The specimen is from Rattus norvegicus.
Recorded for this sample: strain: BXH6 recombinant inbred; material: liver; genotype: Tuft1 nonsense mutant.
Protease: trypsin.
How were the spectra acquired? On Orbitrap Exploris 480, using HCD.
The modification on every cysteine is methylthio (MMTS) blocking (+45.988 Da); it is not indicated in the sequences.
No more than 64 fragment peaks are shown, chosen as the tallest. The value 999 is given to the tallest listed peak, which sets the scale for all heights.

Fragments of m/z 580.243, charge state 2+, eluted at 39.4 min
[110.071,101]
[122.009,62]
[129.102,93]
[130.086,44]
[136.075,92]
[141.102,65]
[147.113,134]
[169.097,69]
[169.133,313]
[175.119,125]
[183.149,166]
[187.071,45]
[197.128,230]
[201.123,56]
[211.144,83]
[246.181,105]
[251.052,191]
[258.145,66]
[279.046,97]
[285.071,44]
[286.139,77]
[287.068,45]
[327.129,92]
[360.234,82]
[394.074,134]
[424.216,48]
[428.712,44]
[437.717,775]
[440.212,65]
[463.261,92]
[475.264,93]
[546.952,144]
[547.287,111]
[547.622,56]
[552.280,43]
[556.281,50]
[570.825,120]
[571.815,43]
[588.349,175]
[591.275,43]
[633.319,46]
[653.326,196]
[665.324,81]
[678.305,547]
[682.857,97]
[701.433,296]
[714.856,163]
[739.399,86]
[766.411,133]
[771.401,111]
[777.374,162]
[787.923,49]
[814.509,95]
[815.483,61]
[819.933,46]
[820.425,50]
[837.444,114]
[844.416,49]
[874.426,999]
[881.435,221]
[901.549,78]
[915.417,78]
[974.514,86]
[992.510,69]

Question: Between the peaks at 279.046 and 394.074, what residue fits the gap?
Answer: The spacing comes out at 115.028. That corresponds to aspartate (D), residue mass 115.027.

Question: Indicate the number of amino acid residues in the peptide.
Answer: It contains 9 residues.

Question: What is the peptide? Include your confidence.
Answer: CEDITQNYK
Confidence: very strong, 99%

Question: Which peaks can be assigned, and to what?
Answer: 122.009 is a1; 129.102 is y1-H2O; 130.086 is y1-NH3; 136.075 is imm Y; 147.113 is y1; 251.052 is a2; 279.046 is b2; 394.074 is b3; 424.216 is y3; 552.280 is y4; 653.326 is y5; 766.411 is y6; 881.435 is y7
Probable co-eluting peptide: DGIPVSSEAER (2+), giving 175.119 is y1; 286.139 is b3; 591.275 is y5; 678.305 is y6; 777.374 is y7; 874.426 is y8